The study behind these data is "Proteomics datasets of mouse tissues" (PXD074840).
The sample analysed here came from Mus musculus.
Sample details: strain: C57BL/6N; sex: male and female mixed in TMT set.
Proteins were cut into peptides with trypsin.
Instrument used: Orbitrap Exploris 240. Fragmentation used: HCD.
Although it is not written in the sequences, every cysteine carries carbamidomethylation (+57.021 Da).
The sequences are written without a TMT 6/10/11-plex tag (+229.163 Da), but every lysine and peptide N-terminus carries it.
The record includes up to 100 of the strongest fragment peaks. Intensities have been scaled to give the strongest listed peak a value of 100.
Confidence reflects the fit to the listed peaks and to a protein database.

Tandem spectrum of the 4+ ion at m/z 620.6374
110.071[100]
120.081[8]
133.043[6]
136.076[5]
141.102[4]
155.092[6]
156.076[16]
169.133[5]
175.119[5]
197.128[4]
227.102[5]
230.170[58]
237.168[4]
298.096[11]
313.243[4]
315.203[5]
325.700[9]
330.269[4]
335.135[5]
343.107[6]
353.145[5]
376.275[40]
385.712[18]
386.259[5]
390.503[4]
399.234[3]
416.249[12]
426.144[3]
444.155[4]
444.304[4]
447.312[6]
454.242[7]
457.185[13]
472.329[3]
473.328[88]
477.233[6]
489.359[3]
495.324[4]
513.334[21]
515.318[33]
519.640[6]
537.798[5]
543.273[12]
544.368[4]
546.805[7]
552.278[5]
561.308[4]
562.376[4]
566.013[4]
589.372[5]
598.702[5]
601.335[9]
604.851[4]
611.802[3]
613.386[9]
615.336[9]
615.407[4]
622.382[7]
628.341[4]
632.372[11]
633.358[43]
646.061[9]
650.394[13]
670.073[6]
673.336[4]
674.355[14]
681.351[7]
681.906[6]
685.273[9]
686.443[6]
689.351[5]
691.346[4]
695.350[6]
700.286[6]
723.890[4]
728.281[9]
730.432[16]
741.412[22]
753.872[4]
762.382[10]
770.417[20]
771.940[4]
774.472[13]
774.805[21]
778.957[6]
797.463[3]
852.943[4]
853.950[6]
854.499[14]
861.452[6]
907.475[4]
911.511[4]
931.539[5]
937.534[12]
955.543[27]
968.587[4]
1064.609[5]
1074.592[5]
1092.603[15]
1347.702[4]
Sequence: TIPITREEKPAVAAAPK (confidence 0.90)
Protein: Alpha-crystallin B chain (Cryab, P23927); Taxon: Mus musculus; Neutral mass: 2478.520 Da
Labelled peaks:
230.170	intact tag
237.168	y2(2+)
376.275	y1
444.304	b2
473.328	y2
544.368	y3
598.702	b12(3+)
615.407	y4
622.382	b13(3+)
646.061	b14(3+)
686.443	y5
968.587	b14(2+)
Looks chimeric with: WVPEITHHCPK [z=3] - b2 515.318, y3 633.358, b4 741.412, y4 770.417, b5 854.499, y5 907.475, b6 955.543, b7 1092.603, y9 1347.702